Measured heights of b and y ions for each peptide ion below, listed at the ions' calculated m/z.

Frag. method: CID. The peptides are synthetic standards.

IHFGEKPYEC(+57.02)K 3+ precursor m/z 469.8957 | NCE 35
	147.11|3 <y1>
	154.08|1 <y2²⁺>
	251.15|294 <b2>
	300.13|2 <y4²⁺>
	307.14|23 <y2>
	348.65|186 <y5²⁺>
	398.22|73 <b3>
	405.22|14 <b7²⁺>
	412.70|18 <y6²⁺>
	436.19|15 <y3>
	455.24|6 <b4>
	477.22|3 <y7²⁺>
	486.75|6 <b8²⁺>
	505.73|187 <y8²⁺>
	551.27|14 <b9²⁺>
	579.27|999 <y9²⁺>
	584.28|50 <b5>
	599.25|30 <y4>
	631.29|17 <b10²⁺>
	647.80|139 <y10²⁺>
	696.30|114 <y5>
	712.38|37 <b6>
	809.43|1 <b7>
	824.40|8 <y6>
	972.49|1 <b8>
	1010.46|3 <y8>
	1101.54|1 <b9>

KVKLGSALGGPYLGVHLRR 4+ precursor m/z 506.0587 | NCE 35
	157.12|4 <b4³⁺>
	166.11|1 <y2²⁺>
	175.12|27 <y1>
	176.13|2 <b5³⁺>
	205.14|2 <b6³⁺>
	228.17|21 <b2>
	228.82|5 <b7³⁺>
	235.18|4 <b4²⁺>
	246.49|2 <y6³⁺>
	263.69|2 <b5²⁺>
	266.51|5 <b8³⁺>
	284.18|8 <y7³⁺>
	291.19|5 <y4²⁺>
	307.21|3 <b6²⁺>
	331.22|7 <y2>
	336.88|2 <b11³⁺>
	338.54|10 <y8³⁺>
	342.72|14 <b7²⁺>
	356.27|14 <b3>
	369.23|41 <y6²⁺>
	370.89|194 <y9³⁺>
	399.27|63 <b8²⁺>
	408.90|28 <y11³⁺>
	425.77|47 <y7²⁺>
	427.78|20 <b9²⁺>
	428.93|21 <b13³⁺>
	444.30|6 <y3>
	446.60|45 <y12³⁺>
	447.93|21 <b14³⁺>
	456.29|33 <b10²⁺>
	469.35|26 <b4>
	470.28|59 <y13³⁺>
	480.96|15 <b15³⁺>
	507.30|4 <y8²⁺>
	518.30|8 <y15³⁺>
	526.37|23 <b5>
	526.64|23 <b16³⁺>
	555.83|267 <y9²⁺>
	555.99|267 <y16³⁺>
	564.34|16 <b17³⁺>
	581.36|13 <y4>
	584.34|170 <y10²⁺>
	586.35|21 <b12²⁺>
	598.69|79 <y17³⁺>
	612.85|826 <y11²⁺>
	613.40|999 <b6>
	616.37|48 <b18³⁺>
	631.71|364 <y18³⁺>
	642.89|14 <b13²⁺>
	669.39|256 <y12²⁺>
	671.40|18 <b14²⁺>
	680.43|6 <y5>
	684.44|63 <b7>
	704.91|24 <y13²⁺>
	737.45|2 <y6>
	748.43|12 <y14²⁺>
	776.94|19 <y15²⁺>
	789.46|1 <b16²⁺>
	797.52|17 <b8>
	833.48|47 <y16²⁺>
	846.00|1 <b17²⁺>
	850.54|1 <y7>
	854.55|11 <b9>
	897.53|1 <y17²⁺>
	911.57|7 <b10>
	924.05|1 <b18²⁺>
	1013.60|1 <y8>
	1167.67|1 <y10>

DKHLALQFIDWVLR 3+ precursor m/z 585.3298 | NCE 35
	175.12|31 <y1>
	191.10|3 <b3²⁺>
	194.14|4 <y3²⁺>
	244.13|43 <b2>
	283.16|19 <b5²⁺>
	287.18|25 <y4²⁺>
	288.20|92 <y2>
	339.70|67 <b6²⁺>
	344.69|25 <y5²⁺>
	381.19|43 <b3>
	387.27|195 <y3>
	401.23|90 <y6²⁺>
	403.73|163 <b7²⁺>
	474.77|80 <y7²⁺>
	477.26|583 <b8²⁺>
	494.27|171 <b4>
	533.81|510 <b9²⁺>
	538.80|112 <y8²⁺>
	565.31|273 <b5>
	573.35|659 <y4>
	591.32|10 <b10²⁺>
	630.86|48 <y10²⁺>
	678.39|176 <b6>
	684.36|224 <b11²⁺>
	688.38|999 <y5>
	733.89|106 <b12²⁺>
	755.93|256 <y12²⁺>
	790.44|116 <b13²⁺>
	801.46|386 <y6>
	806.45|117 <b7>
	948.53|329 <y7>
	953.52|91 <b8>
	1066.60|23 <b9>
	1076.59|25 <y8>
	1181.63|16 <b10>
	1260.71|8 <y10>
	1367.71|3 <b11>

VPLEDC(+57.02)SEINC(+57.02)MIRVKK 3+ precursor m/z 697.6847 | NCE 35
	197.13|8 <b2>
	275.21|22 <y2>
	310.21|103 <b3>
	322.23|12 <y5²⁺>
	374.28|25 <y3>
	439.26|43 <b4>
	524.79|68 <y8²⁺>
	530.38|50 <y4>
	554.28|52 <b5>
	581.33|129 <y9²⁺>
	643.46|67 <y5>
	645.85|73 <y10²⁺>
	689.37|295 <y11²⁺>
	714.31|32 <b6>
	769.39|204 <y12²⁺>
	774.50|40 <y6>
	826.90|345 <y13²⁺>
	859.39|117 <b14²⁺>
	891.42|702 <y14²⁺>
	908.92|161 <b15²⁺>
	930.39|82 <b8>
	934.53|51 <y7>
	947.96|999 <y15²⁺>
	972.97|409 <b16²⁺>
	996.49|453 <y16²⁺>
	1043.47|39 <b9>
	1048.58|20 <y8>
	1157.51|21 <b10>
	1161.66|16 <y9>
	1290.70|5 <y10>
	1317.54|7 <b11>
	1448.59|6 <b12>
	1537.76|2 <y12>
	1561.67|3 <b13>
	1816.84|1 <b15>

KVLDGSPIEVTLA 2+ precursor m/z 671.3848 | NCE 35
	203.14|30 <y2>
	228.17|3 <b2>
	304.19|93 <y3>
	341.25|22 <b3>
	349.20|2 <b7²⁺>
	403.26|36 <y4>
	405.74|23 <b8²⁺>
	456.28|39 <b4>
	470.26|26 <b9²⁺>
	513.30|38 <b5>
	519.80|62 <b10²⁺>
	532.30|55 <y5>
	570.32|295 <b11²⁺>
	600.34|234 <b6>
	626.86|999 <b12²⁺>
	645.38|10 <y6>
	697.39|3 <b7>
	742.43|116 <y7>
	810.47|165 <b8>
	829.47|8 <y8>
	886.49|19 <y9>
	939.51|92 <b9>
	1001.51|29 <y10>
	1038.58|372 <b10>
	1114.60|21 <y11>
	1139.63|272 <b11>
	1213.67|21 <y12>
	1252.71|2 <b12>

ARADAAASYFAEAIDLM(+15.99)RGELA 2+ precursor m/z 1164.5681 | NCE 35
	414.21|267 <b4>
	485.25|33 <b5>
	545.30|27 <y5>
	556.28|20 <b6>
	627.32|33 <b7>
	648.30|3 <b13²⁺>
	692.34|6 <y6>
	704.85|2 <b14²⁺>
	714.35|26 <b8>
	726.36|2 <y13²⁺>
	762.36|7 <b15²⁺>
	805.42|489 <y7>
	818.90|2 <b16²⁺>
	851.41|13 <y15²⁺>
	877.42|31 <b9>
	920.45|53 <y8>
	922.45|5 <y17²⁺>
	970.47|58 <b18²⁺>
	998.98|18 <b19²⁺>
	1015.48|4 <y19²⁺>
	1024.48|41 <b10>
	1033.53|14 <y9>
	1063.50|242 <b20²⁺>
	1095.52|51 <b11>
	1104.57|91 <y10>
	1129.05|29 <y21²⁺>
	1224.56|200 <b12>
	1233.61|26 <y11>
	1295.60|29 <b13>
	1304.65|19 <y12>
	1408.69|65 <b14>
	1451.72|31 <y13>
	1523.71|999 <b15>
	1614.78|10 <y14>
	1636.80|20 <b16>
	1701.82|16 <y15>
	1772.85|12 <y16>
	1783.83|9 <b17>
	1843.89|14 <y17>
	1914.93|153 <y18>

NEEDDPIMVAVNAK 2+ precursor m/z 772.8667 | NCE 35
	218.15|2 <y2>
	244.09|128 <b2>
	332.19|203 <y3>
	373.14|133 <b3>
	423.25|14 <y8²⁺>
	431.26|178 <y4>
	488.16|95 <b4>
	502.30|999 <y5>
	529.29|33 <y10²⁺>
	601.37|336 <y6>
	603.19|440 <b5>
	651.32|73 <y12²⁺>
	700.24|91 <b6>
	715.85|130 <y13²⁺>
	732.41|394 <y7>
	813.33|173 <b7>
	845.49|40 <y8>
	942.54|856 <y9>
	944.37|189 <b8>
	1043.44|648 <b9>
	1057.57|264 <y10>
	1114.47|178 <b10>
	1172.60|403 <y11>
	1213.54|207 <b11>
	1301.64|485 <y12>
	1327.58|63 <b12>
	1398.62|59 <b13>

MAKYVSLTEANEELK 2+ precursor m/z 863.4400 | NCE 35
	260.20|27 <y2>
	331.18|82 <b3>
	389.24|32 <y3>
	397.22|19 <b7²⁺>
	416.71|7 <y7²⁺>
	467.23|9 <y8²⁺>
	494.24|285 <b4>
	512.26|16 <b9²⁺>
	518.28|56 <y4>
	567.29|17 <y10²⁺>
	593.31|421 <b5>
	632.33|101 <y5>
	669.32|25 <b12²⁺>
	680.34|114 <b6>
	698.35|37 <y12²⁺>
	703.36|207 <y6>
	733.85|35 <b13²⁺>
	762.40|472 <y13²⁺>
	790.39|64 <b14²⁺>
	793.43|251 <b7>
	797.92|82 <y14²⁺>
	832.40|462 <y7>
	894.48|85 <b8>
	933.45|523 <y8>
	1023.52|99 <b9>
	1046.54|245 <y9>
	1094.56|61 <b10>
	1133.57|999 <y10>
	1208.60|42 <b11>
	1232.64|579 <y11>
	1337.64|47 <b12>
	1395.70|391 <y12>
	1466.68|84 <b13>
	1523.80|8 <y13>
	1579.77|66 <b14>
	1594.83|3 <y14>

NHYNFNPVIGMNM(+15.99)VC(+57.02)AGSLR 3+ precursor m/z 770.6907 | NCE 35
	252.11|35 <b2>
	252.15|35 <y5²⁺>
	265.11|5 <b4²⁺>
	288.20|59 <y2>
	332.17|22 <y6²⁺>
	338.65|46 <b5²⁺>
	375.24|106 <y3>
	415.17|34 <b3>
	432.26|133 <y4>
	444.19|113 <b7²⁺>
	455.22|104 <y8²⁺>
	493.73|96 <b8²⁺>
	503.29|125 <y5>
	512.24|92 <y9²⁺>
	529.22|49 <b4>
	550.27|83 <b9²⁺>
	577.76|70 <y10²⁺>
	606.27|250 <y11²⁺>
	644.30|120 <b11²⁺>
	662.81|464 <y12²⁺>
	663.32|464 <y6>
	676.28|118 <b5>
	701.32|113 <b12²⁺>
	712.35|132 <y13²⁺>
	762.39|999 <y7>
	790.33|124 <b6>
	887.38|80 <b7>
	891.43|89 <y16²⁺>
	904.39|170 <b15²⁺>
	909.43|112 <y8>
	939.91|344 <b16²⁺>
	948.45|68 <y17²⁺>
	968.42|108 <b17²⁺>
	986.45|221 <b8>
	1011.93|154 <b18²⁺>
	1023.47|283 <y9>
	1068.48|147 <b19²⁺>
	1098.51|82 <y19²⁺>
	1099.53|412 <b9>
	1154.51|64 <y10>
	1156.55|73 <b10>
	1211.53|191 <y11>
	1287.59|29 <b11>
	1324.62|80 <y12>
	1647.74|8 <b14>

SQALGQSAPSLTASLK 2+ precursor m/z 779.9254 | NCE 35
	216.10|1 <b2>
	260.20|8 <y2>
	287.14|130 <b3>
	347.23|30 <y3>
	400.22|86 <b4>
	408.74|3 <y8²⁺>
	418.27|34 <y4>
	444.26|3 <y9²⁺>
	457.24|49 <b5>
	519.31|95 <y5>
	580.32|18 <y12²⁺>
	585.30|103 <b6>
	632.40|33 <y6>
	636.86|49 <y13²⁺>
	672.33|279 <b7>
	672.38|279 <y14²⁺>
	719.43|22 <y7>
	736.41|14 <y15²⁺>
	743.37|273 <b8>
	816.48|999 <y8>
	840.42|6 <b9>
	887.52|415 <y9>
	927.45|8 <b10>
	974.55|568 <y10>
	1040.54|37 <b11>
	1102.61|161 <y11>
	1141.58|55 <b12>
	1159.63|556 <y12>
	1212.62|24 <b13>
	1272.72|121 <y13>
	1299.65|15 <b14>
	1343.75|73 <y14>
	1412.74|23 <b15>

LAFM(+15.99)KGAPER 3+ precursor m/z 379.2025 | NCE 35
	175.12|39 <y1>
	185.13|520 <b2>
	201.11|245 <y3²⁺>
	236.63|7 <y4²⁺>
	265.14|8 <y5²⁺>
	304.16|66 <y2>
	304.17|66 <b5²⁺>
	329.19|29 <y6²⁺>
	332.20|41 <b3>
	332.68|41 <b6²⁺>
	368.20|246 <b7²⁺>
	401.21|507 <y3>
	402.71|220 <y7²⁺>
	416.72|6 <b8²⁺>
	472.25|23 <y4>
	479.23|75 <b4>
	481.24|18 <b9²⁺>
	511.76|999 <y9²⁺>
	529.27|89 <y5>
	607.33|23 <b5>
	657.37|39 <y6>
	664.35|13 <b6>
	735.39|66 <b7>

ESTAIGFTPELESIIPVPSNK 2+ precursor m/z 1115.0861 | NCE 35
	389.17|10 <b4>
	445.24|373 <y4>
	502.25|62 <b5>
	544.31|9 <y5>
	559.27|26 <b6>
	641.36|756 <y6>
	706.34|75 <b7>
	711.90|23 <y13²⁺>
	754.45|366 <y7>
	762.42|38 <y14²⁺>
	807.39|185 <b8>
	867.53|63 <y8>
	954.56|77 <y9>
	956.52|51 <y18²⁺>
	1007.05|17 <y19²⁺>
	1033.48|33 <b10>
	1083.60|231 <y10>
	1146.57|58 <b11>
	1196.69|19 <y11>
	1275.61|40 <b12>
	1325.73|55 <y12>
	1362.64|14 <b13>
	1422.78|999 <y13>
	1475.73|165 <b14>
	1523.83|348 <y14>
	1588.81|497 <b15>
	1727.92|235 <y16>
	1784.93|384 <b17>
	1841.01|75 <y17>
	1881.98|20 <b18>

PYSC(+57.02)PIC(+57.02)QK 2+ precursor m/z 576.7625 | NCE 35
	261.12|176 <b2>
	274.65|16 <y4²⁺>
	275.17|16 <y2>
	348.16|121 <b3>
	403.19|47 <y6²⁺>
	435.20|153 <y3>
	508.19|164 <b4>
	528.24|63 <y8²⁺>
	548.29|282 <y4>
	605.24|32 <b5>
	645.34|492 <y5>
	718.32|120 <b6>
	805.37|222 <y6>
	878.35|57 <b7>
	892.40|999 <y7>
	1006.41|41 <b8>
	1055.46|136 <y8>